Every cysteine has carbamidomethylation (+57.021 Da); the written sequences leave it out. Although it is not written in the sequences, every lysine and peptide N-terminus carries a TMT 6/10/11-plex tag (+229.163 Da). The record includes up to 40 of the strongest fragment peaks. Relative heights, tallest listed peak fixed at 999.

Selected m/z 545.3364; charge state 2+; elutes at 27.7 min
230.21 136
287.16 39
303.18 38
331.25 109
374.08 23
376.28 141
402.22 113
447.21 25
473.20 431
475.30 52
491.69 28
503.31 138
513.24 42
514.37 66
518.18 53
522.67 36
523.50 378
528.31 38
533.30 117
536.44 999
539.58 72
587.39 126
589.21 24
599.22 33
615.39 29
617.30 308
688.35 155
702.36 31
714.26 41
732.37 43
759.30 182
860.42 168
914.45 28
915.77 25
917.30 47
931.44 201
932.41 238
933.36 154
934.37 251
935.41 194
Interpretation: GTSAPAK
Confidence in the match: 95%
Modifications: only the fixed ones; Elemental formula: C42[13C]8H86N10[15N]2O14; Error: -1.2 ppm; Intensity explained: 27%; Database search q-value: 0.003; Species: Mus musculus
Annotated peaks: 536.44 = p-H2O++; 376.28 = y_1; 402.22 = y_6++; 475.30 = b_3; 714.26 = b_6; 287.16 = b_1; 528.31 = b_4-H2O; 702.36 = y_5

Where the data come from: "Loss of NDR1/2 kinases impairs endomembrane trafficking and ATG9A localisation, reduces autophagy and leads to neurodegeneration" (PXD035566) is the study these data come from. Taxonomy: Mus musculus. Recorded for this sample: strain: C57BL/6J background; material: hippocampus; time: postnatal day 20; extract: total proteome (phospho-enrichment flow-through), high-pH reversed-phase fraction; tmt mix: 5 control and 5 Ndr1/2 double knockout hippocampi; fraction: high-pH fraction 4. Cleavage enzyme: trypsin. MS instrument: Orbitrap Eclipse | fragmentation: CID. MS2 resolution: low (0.5 m/z tolerance).